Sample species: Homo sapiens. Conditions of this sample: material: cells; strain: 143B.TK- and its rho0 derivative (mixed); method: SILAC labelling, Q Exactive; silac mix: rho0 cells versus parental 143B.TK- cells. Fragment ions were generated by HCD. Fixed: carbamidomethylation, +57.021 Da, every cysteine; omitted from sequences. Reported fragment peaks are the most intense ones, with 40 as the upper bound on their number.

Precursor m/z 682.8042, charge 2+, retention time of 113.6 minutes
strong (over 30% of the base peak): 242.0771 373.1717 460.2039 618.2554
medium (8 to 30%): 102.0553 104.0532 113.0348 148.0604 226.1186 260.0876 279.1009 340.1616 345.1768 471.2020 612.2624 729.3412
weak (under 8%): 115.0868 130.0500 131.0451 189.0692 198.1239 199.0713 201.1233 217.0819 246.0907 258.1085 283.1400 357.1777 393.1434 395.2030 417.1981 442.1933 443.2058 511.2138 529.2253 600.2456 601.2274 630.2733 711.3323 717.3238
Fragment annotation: y1 (148.0604); y2 (279.1009); y4 (393.1434); y6 (618.2554); y7 (717.3238); b1 (131.0451); b2 (260.0876); b3 (373.1717); b4 (460.2039); y1-H2O (130.0500); y6-H2O (600.2456); y6-NH3 (601.2274); b2-H2O (242.0771); b4-H2O (442.1933); b5-H2O (529.2253); b6-H2O (630.2733); b7-H2O (729.3412); a3 (345.1768); int GM (189.0692); int PQ-CO (198.1239); int IS (201.1233); int PQ (226.1186); int GGM (246.0907); int PQG (283.1400); int PQGG (340.1616); int EISS (417.1981); int PQGGM (471.2020); imm. E (102.0553); imm. M (104.0532)
Proposed peptides:
* [Carbamyl]-SEISSTVPQGGME: 0.99
Modifications: carbamylation on the N-terminus; Cleavages seen: 9 of 12; Protein: Pre-rRNA-processing protein TSR1 homolog (TSR1, Q2NL82); Protein positions: 792-804; Species: Homo sapiens; Measured neutral mass: 1363.594 Da; Order taken from the database: S5-T6, P8-Q9